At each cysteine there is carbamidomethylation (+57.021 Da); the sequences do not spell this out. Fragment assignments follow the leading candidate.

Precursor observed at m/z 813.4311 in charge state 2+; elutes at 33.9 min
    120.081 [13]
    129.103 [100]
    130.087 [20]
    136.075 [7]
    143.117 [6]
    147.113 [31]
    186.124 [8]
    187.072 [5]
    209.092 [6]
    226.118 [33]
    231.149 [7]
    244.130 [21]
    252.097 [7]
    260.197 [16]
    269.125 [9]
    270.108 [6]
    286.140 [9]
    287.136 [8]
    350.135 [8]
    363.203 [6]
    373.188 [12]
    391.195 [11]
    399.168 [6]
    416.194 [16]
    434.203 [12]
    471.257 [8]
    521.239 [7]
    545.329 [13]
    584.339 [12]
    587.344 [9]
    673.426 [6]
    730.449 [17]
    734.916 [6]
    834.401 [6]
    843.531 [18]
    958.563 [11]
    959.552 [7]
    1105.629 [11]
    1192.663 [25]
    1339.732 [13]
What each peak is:
- 147.113: y(1)
- 260.197: y(2)
- 545.329: y(5)
- 673.426: y(6)
- 730.449: y(7)
- 843.531: y(8)
- 958.563: y(9)
- 1105.629: y(10)
- 1192.663: y(11)
- 1339.732: y(12)
- 287.136: b(2)
- 434.203: b(3)
- 521.239: b(4)
- 129.103: y(1)-H2O
- 130.087: y(1)-NH3
- 269.125: b(2)-H2O
- 270.108: b(2)-NH3
- 416.194: b(3)-H2O
- 186.124: GK internal
- 187.072: GE internal
- 286.140: DLG internal
- 350.135: SFD internal
- 363.203: KFS internal
- 120.081: Imm-F
Rank 1: [Carbamyl]-DKFSFDLGKGEVIK [secure]
Molecular formula: C74H116N18O23
Calculated mass: 1624.8461 Da
Error: +1.0 ppm
Bond coverage: 10 of 13
From protein: Peptidyl-prolyl cis-trans isomerase FKBP4 (FKBP4, Q02790)
Position in protein: 75-88
Species: Homo sapiens
Order not shown by the fragments: D1-K2, G10-V12

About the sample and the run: Sample species: Homo sapiens. Sample conditions: material: lung tissue; clinical group: lung squamous cell carcinoma tumor; method: label-free LC-MS/MS, Q Exactive, basic reversed-phase fractionation; fraction: bRPLC fraction 08. Digestion of the proteins employed trypsin. How were the ions fragmented? By HCD.